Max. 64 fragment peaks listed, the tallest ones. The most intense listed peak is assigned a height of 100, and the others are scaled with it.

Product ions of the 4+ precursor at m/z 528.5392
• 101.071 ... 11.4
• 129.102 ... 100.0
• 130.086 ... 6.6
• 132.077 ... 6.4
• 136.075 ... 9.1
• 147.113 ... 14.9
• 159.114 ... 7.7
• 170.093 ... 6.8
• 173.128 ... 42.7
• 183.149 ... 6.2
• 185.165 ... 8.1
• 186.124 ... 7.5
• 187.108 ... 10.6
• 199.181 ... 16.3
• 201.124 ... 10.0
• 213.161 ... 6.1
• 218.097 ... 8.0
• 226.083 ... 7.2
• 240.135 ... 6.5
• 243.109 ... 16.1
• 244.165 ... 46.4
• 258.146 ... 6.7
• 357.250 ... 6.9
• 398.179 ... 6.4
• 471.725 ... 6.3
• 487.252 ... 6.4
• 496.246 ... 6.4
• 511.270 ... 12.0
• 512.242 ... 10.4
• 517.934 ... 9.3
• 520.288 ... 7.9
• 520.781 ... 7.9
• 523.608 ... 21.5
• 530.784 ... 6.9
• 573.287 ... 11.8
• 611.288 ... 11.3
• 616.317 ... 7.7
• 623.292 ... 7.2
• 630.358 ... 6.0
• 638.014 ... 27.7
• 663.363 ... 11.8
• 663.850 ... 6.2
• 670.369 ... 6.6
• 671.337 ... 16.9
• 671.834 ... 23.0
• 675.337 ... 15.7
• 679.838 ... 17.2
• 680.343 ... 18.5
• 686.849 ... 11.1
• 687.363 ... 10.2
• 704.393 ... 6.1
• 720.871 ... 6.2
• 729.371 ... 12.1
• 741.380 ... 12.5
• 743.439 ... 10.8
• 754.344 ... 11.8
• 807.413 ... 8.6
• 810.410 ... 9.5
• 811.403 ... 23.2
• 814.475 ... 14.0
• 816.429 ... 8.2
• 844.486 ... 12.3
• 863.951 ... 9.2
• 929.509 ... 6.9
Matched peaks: 129.102 [y1-H2O], 173.128 [a2], 147.113 [y1], 741.380 [y7], 573.287 [y5], 201.124 [b2], 258.146 [b3], 130.086 [y1-NH3], 240.135 [b3-H2O]
Leading candidate: TVGKIDLDSAKNKPAPAEEK
Assignment confidence: good
Modifications: none | Calculated mass: 2110.1270 Da | Precursor mass error: +0.3 ppm | Matched intensity: 26% | Bond coverage: 5 of 19 | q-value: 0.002 | Organism: Cellulophaga lytica | Observed mass: 2110.128 Da | Residues the ladder does not order: T1-V2, K4-K13, P14-A15, P16-E19

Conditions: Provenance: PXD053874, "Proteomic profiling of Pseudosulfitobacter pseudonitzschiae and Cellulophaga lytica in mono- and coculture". The study's record names Cellulophaga lytica and Pseudosulfitobacter pseudonitzschiae. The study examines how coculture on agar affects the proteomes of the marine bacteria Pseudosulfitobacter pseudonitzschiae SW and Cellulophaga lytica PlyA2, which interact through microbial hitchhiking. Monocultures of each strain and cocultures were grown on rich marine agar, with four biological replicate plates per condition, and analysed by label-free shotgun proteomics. Conditions of this sample: material: cells from agar colonies; medium: RMAR agar (1.2% agar). Enzymatic digestion was performed using trypsin. Mass spectrometer: Orbitrap Exploris 480. Fragmentation method: HCD.